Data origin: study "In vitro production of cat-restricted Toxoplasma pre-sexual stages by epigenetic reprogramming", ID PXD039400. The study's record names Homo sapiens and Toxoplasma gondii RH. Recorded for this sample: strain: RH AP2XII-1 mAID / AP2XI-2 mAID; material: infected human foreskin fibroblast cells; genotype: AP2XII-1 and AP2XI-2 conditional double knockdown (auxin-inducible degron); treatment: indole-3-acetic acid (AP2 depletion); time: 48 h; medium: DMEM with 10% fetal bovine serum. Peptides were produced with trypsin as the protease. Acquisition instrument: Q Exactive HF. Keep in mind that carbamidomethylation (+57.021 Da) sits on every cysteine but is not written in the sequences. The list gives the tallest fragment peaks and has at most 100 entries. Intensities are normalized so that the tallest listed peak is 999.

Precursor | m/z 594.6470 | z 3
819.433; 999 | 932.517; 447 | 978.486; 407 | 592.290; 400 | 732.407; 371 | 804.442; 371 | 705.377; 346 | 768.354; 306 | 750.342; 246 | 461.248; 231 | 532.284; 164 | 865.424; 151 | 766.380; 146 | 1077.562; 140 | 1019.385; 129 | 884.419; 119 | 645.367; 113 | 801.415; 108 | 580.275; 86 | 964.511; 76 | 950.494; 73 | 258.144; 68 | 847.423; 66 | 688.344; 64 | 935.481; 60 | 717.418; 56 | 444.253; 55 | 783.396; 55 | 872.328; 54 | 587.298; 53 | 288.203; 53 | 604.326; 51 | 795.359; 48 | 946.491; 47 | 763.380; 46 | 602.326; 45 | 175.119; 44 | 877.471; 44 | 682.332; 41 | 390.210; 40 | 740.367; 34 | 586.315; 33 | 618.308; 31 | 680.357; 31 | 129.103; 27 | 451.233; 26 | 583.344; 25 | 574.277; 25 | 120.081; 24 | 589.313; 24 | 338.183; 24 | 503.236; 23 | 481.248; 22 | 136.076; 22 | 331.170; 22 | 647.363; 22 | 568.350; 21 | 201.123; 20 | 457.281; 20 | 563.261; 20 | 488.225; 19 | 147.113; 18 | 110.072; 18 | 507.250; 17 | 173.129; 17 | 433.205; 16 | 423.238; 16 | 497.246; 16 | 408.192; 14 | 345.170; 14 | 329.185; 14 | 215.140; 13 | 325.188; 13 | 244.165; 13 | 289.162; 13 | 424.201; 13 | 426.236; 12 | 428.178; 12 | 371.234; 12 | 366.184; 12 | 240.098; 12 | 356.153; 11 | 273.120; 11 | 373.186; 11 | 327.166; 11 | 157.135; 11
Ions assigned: 175.119 [y_1 +R], 289.162 [y_2 +N], 390.210 [y_3 +T], 461.248 [y_4 +A], 592.290 [y_5 +M], 705.377 [y_6 +I], 804.442 [y_7 +V], 451.233 [b_4], 580.275 [b_5 +E], 768.354 [b_7 +TS], 433.205 [b_8(2+) +P], 978.486 [b_9 +I], 1077.562 [b_10 +V], 373.186 [y_3-17], 574.277 [y_5-18], 688.344 [y_6-17], 750.342 [b_7-18], 424.201 [b_8-18(2+)], 157.135 [a_2], 423.238 [a_4], 950.494 [a_9], 110.072 [Imm-H]
ID: ALEHETSPIVIMATNR
How sure: secure
Chemical formula: C76H128N22O25S
Calculated monoisotopic mass: 1780.9142 Da
Cleavages seen: 11 of 15
Taxon: Toxoplasma gondii
Precursor neutral mass: 1780.919 Da
Order not fixed by the main ion series: A1-H4, T6-S7
Probable second peptide in the scan: SGILSSIAANTR/2 at m/z 595.33, with 258.144 [b_3], 532.284 [y_5], 645.367 [y_6], 732.407 [y_7], 819.433 [y_8], 932.517 [y_9]